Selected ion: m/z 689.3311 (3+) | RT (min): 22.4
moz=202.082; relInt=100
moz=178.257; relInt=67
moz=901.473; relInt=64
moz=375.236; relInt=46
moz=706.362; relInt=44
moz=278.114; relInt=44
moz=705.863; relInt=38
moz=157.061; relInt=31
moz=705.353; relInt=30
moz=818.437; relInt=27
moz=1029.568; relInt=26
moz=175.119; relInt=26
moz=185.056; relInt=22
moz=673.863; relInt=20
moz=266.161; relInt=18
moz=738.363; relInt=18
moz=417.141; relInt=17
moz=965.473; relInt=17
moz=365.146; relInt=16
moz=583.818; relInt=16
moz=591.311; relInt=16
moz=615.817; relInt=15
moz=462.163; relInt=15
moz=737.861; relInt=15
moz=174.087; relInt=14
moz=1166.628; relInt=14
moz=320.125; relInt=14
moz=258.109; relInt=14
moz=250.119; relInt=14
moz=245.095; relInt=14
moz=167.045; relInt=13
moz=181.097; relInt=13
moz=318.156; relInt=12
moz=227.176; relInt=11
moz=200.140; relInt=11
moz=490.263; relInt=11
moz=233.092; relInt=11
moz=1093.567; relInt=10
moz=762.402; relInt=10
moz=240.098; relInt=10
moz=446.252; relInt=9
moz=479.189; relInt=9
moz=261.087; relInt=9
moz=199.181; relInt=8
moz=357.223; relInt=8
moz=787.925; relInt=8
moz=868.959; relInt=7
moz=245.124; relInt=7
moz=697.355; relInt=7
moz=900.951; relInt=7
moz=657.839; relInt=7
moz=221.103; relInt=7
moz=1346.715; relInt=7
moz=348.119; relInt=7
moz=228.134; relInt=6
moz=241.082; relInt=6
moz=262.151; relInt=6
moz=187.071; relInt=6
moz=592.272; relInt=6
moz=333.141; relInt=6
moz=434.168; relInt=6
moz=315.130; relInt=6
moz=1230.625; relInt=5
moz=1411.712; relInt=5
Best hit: SNYNLPM[Oxidation]HKM[Oxidation]INTDLSR (high)
Mods: oxidation on M7 and oxidation on M10; Calculated mass: 2064.9721 Da; Precursor mass error: -0.3 ppm; Bond coverage: 14 of 16; Species: Homo sapiens
Fragment matches:
y(1)	175.119
y(2)	262.151
y(3)	375.236
y(4)	490.263
y(5)	591.311
y(6)	705.353
y(7)	818.437
y(8)	965.473
y(9)	1093.567
y(10)	1230.625
y(10)(2+)	615.817
y(12)(2+)	737.861
b(2)	202.082
b(3)	365.146
b(4)	479.189
b(5)	592.272
y(2)-NH3	245.124
y(3)-H2O	357.223
y(8)-CH4SO	901.473
y(9)-CH4SO	1029.568
y(10)-CH4SO	1166.628
y(10)-CH4SO(2+)	583.818
y(12)-CH4SO(2+)	705.863
b(2)-NH3	185.056
b(3)-NH3	348.119
b(4)-NH3	462.163
a(2)	174.087
y(12)-CH4SO(2+) isotope	706.362
y(12)(2+) isotope	738.363

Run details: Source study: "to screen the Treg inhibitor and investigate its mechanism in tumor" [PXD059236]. The sample originates from Homo sapiens. 293T-RUNX1-Clu-Myc cells pretreated with MG132 (5 µM, 1 h), then Lac for 6 h; anti-RUNX1 or IgG immunoprecipitation, SDS-PAGE with silver staining, gel strips cut into 2 mm slices, in-gel digestion; Orbitrap Fusion Lumos LC-MS/MS. Experimental condition: strain: HEK293T expressing RUNX1-Clu-Myc; genotype: overexpression of RUNX1-Clu-Myc; treatment: MG132 then Lanatoside C; dose: MG132 5 µM; time: MG132 1 h, then Lanatoside C 6 h. The proteins underwent trypsin digestion. Data were collected with HCD fragmentation on Orbitrap Fusion Lumos.